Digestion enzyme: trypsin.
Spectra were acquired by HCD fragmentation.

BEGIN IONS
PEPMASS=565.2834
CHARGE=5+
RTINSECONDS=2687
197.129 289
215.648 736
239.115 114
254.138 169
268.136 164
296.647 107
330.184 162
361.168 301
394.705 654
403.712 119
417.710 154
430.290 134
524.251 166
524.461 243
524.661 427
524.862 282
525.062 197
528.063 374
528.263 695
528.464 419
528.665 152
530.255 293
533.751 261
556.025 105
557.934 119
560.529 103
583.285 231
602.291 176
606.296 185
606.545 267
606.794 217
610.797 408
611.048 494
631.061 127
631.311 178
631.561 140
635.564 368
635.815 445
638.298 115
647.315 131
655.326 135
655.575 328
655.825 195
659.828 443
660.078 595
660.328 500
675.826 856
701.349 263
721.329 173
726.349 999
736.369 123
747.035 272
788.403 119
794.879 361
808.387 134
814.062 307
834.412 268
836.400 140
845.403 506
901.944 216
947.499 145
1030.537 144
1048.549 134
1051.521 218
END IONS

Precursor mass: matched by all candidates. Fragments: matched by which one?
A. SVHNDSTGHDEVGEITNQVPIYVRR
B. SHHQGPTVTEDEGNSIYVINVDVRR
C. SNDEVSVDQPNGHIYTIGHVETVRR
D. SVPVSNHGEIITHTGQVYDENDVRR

Pick D, SVPVSNHGEIITHTGQVYDENDVRR. Ion matches (b and y): 2 for A, 3 for B, 2 for C and 18 for D.

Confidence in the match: 99%
Assigned peaks:
mz,ion
215.65,y3 2+
330.18,y5 2+
394.71,y6 2+
430.29,y3
528.06,y23 5+
528.26,y23 5+ iso1
528.46,y23 5+ iso2
528.67,y23 5+ iso3
530.26,y13 3+
533.75,y8 2+
583.29,y9 2+
647.32,y10 2+
675.83,y11 2+
701.35,y18 3+
726.35,y12 2+
747.04,y19 3+
788.40,y6
794.88,y13 2+
814.06,y21 3+
836.40,y14-H2O 2+
845.40,y14 2+
901.94,y15 2+
1051.52,y18 2+